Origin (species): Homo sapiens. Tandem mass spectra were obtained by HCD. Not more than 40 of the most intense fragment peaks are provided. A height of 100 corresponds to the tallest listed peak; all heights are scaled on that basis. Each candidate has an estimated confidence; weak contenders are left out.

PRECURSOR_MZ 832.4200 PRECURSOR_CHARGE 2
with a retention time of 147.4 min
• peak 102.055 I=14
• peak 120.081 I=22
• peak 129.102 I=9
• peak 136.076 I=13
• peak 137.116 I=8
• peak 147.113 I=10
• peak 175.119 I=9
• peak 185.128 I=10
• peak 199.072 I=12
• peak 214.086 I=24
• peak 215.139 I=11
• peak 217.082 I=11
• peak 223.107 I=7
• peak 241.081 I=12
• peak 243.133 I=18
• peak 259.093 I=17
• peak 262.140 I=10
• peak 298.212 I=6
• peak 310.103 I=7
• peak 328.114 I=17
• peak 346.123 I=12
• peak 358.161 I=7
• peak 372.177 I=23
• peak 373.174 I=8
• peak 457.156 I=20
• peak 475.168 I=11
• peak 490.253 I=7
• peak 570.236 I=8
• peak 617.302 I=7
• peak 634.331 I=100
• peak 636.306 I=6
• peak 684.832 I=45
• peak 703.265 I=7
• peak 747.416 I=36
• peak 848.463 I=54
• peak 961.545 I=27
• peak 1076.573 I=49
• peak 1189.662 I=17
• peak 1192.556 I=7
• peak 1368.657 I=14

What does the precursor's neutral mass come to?
The m/z less the proton mass (1.00728), all multiplied by 2, is 1662.825 Da.

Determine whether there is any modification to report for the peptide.
Negative.

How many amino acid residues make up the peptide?
It contains 14 residues.

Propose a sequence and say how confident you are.
#1 ESEELDLTLPTNFR (confidence 0.90)

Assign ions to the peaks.
| m/z | ion |
|---|---|
| 634.331 | y5 |
| 848.463 | y7 |
| 1076.573 | y9 |
| 747.416 | y6 |
| 961.545 | y8 |
| 372.177 | internal EEL |
| 120.081 | imm. F |
| 457.156 | b4-H2O |
| 243.133 | internal EL |
| 1189.662 | y10 |
| 259.093 | internal EE |
| 328.114 | b3-H2O |
| 102.055 | a1 |
| 346.123 | b3 |
| 199.072 | b2-H2O |
| 241.081 | internal EE-H2O |
| 217.082 | b2 |
| 475.168 | b4 |
| 215.139 | internal LT |
| 175.119 | y1 |
| 570.236 | b5-H2O |
| 358.161 | internal ELD |
| 617.302 | y5-NH3 |

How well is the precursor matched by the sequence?
Calculation gives m/z 832.4123, hence an error of +9.2 ppm.

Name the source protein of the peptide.
Lipopolysaccharide-responsive and beige-like anchor protein (LRBA, P50851), residues 2254 to 2267.

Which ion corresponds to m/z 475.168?
m/z 475.168 = b4; the first 4 residues (ESEE), charge 1+.

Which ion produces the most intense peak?
Peak at m/z 634.331, assigned y5: the last 5 residues (PTNFR), charge 1+.